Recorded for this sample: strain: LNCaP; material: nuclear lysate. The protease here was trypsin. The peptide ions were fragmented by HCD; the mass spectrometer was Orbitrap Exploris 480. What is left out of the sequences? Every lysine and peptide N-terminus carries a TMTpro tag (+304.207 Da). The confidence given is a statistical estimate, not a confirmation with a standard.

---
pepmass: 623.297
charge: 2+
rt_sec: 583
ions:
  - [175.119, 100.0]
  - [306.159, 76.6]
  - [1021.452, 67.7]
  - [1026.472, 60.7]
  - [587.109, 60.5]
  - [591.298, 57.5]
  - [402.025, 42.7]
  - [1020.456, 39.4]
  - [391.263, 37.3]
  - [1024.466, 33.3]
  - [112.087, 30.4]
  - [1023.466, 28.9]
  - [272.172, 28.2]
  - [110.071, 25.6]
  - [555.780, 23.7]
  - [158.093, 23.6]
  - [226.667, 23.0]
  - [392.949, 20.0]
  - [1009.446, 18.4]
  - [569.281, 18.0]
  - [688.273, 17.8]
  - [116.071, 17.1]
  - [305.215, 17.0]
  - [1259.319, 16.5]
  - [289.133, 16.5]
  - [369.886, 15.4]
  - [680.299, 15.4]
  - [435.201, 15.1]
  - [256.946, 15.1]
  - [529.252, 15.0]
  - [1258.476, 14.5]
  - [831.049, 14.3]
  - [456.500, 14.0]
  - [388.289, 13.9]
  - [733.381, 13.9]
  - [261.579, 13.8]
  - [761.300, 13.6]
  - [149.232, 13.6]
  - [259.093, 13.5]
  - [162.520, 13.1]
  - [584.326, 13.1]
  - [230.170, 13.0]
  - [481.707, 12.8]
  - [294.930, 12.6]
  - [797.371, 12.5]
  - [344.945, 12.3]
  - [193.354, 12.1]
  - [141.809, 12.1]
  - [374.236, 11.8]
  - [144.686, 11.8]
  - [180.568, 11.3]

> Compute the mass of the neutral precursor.
1244.579 Da, where the mass equals 2 times (m/z − 1.00728).

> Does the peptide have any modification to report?
Yes, oxidation on M2.

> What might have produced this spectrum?
NM[Oxidation]SASEMR (near certain, 98%)

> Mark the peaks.
| m/z | ion |
|---|---|
| 175.12 | y(1) |
| 306.16 | y(2) |
| 591.30 | precursor-CH4SO²⁺ |
| 391.26 | a(1) |
| 112.09 | imm R-NH3 |
| 158.09 | y(1)-NH3 |
| 305.22 | intact tag |
| 289.13 | y(2)-NH3 |
| 680.30 | y(6) |
| 435.20 | y(3) |

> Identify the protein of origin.
Spastin (SPAST, Q9UBP0), residues 571 to 578.

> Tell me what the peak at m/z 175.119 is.
That's y(1) at m/z 175.119, in other words the last residue (R), charge 1+.